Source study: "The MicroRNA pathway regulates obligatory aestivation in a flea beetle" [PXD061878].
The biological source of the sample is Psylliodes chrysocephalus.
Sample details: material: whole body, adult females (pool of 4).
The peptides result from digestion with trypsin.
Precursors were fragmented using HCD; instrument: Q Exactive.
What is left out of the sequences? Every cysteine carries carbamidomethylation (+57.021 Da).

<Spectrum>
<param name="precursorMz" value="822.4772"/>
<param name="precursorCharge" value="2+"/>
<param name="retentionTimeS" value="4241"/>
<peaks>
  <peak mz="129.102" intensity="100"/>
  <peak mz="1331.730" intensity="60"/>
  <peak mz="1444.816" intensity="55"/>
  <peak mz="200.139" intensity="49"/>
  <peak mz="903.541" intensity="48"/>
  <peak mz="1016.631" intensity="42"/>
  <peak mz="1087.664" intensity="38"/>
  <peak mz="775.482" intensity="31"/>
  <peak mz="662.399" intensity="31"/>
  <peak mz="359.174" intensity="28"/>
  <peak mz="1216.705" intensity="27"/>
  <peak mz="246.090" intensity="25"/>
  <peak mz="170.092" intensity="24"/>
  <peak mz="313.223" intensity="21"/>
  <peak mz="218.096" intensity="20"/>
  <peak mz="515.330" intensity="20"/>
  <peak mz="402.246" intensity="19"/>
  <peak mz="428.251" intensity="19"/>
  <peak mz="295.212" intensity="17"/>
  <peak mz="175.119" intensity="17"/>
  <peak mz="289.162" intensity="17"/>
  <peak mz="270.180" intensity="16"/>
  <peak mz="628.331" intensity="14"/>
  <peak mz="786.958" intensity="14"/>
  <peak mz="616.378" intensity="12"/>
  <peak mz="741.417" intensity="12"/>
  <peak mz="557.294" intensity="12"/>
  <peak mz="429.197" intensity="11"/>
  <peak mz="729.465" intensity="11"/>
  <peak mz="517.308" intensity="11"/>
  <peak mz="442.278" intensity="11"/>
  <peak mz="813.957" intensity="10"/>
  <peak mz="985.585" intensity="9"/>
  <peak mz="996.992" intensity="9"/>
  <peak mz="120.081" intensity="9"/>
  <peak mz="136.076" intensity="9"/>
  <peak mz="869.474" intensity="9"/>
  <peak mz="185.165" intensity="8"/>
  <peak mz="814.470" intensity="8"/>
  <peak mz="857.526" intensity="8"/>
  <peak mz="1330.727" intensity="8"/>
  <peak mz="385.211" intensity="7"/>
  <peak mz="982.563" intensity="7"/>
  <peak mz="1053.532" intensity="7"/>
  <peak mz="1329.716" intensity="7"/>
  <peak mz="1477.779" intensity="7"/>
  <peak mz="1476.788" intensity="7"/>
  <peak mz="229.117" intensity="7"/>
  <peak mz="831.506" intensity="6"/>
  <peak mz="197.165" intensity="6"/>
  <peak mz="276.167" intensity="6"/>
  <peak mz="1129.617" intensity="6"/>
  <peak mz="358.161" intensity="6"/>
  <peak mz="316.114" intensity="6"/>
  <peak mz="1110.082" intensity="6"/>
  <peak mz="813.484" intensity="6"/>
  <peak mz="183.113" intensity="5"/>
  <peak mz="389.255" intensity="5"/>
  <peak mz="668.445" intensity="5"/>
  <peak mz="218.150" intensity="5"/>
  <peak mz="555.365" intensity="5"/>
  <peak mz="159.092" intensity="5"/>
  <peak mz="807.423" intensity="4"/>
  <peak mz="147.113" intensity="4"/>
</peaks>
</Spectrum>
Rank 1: AKLDEALQLFLLNR
Confidence in the match: firm, 99%
Calculated mass: 1642.9406 Da
Intensity explained: 61%
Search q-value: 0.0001
From protein: Spectrin beta chain (PSYICH_LOCUS1264, A0A9P0CIG6)
Protein positions: 1692-1705
Taxon: Psylliodes chrysocephalus
Observed mass: 1642.940 Da
Order taken from the database: none
Peak identities: 1331.730 [y11+], 1444.816 [y12+], 200.139 [b2+], 903.541 [y7+], 1016.631 [y8+], 1087.664 [y9+], 775.482 [y6+], 662.399 [y5+], 1216.705 [y10+], 313.223 [b3+], 515.330 [y4+], 402.246 [y3+], 428.251 [b4+], 295.212 [b3-H2O+], 175.119 [y1+], 289.162 [y2+], 628.331 [b6+], 786.958 [y13++], 741.417 [b7+], 557.294 [b5+], 429.197 [internal LDEA], 813.957 [prec-NH3++], 120.081 [imm. F], 869.474 [b8+], 982.563 [b9+], 229.117 [internal LD], 1129.617 [b10+], 358.161 [internal LDE], 316.114 [internal DEA], 183.113 [b2-NH3+]